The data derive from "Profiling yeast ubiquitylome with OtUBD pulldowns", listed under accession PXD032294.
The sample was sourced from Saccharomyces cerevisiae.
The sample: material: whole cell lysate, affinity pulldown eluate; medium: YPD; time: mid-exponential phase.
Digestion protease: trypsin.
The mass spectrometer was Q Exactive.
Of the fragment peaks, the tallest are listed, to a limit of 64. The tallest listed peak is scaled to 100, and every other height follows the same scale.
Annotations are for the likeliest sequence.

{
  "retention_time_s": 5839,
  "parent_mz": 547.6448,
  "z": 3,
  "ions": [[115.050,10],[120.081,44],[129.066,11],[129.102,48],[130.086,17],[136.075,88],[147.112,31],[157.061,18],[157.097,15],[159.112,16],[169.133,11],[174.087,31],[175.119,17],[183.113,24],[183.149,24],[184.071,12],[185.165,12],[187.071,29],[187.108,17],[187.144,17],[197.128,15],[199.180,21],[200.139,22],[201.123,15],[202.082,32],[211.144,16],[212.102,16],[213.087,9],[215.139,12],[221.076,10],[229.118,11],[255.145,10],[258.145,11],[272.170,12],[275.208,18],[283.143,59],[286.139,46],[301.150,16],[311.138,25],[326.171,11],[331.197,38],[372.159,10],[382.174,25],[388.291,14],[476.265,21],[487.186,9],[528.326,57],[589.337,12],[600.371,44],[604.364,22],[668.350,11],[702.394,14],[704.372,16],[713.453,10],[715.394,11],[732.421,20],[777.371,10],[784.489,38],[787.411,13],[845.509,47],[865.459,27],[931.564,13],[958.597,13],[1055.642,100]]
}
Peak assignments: 147.112 y1, 275.208 y2, 388.291 y3, 604.364 y5, 732.421 y6, 845.509 y7, 958.597 y8, 1055.642 y9, 528.326 y9++, 202.082 b2, 301.150 b3, 129.102 y1-H2O, 130.086 y1-NH3, 715.394 y6-NH3, 184.071 b2-H2O, 283.143 b3-H2O, 174.087 a2, 286.139 VGE internal, 326.171 EVP internal
Candidates: {"NSVGEVPILQSEIKK": "near certain"}
Modifications: none | Formula: C72H125N19O24 | Precursor error: -1.2 ppm | Explained intensity: 41% | Bonds covered: 10 of 14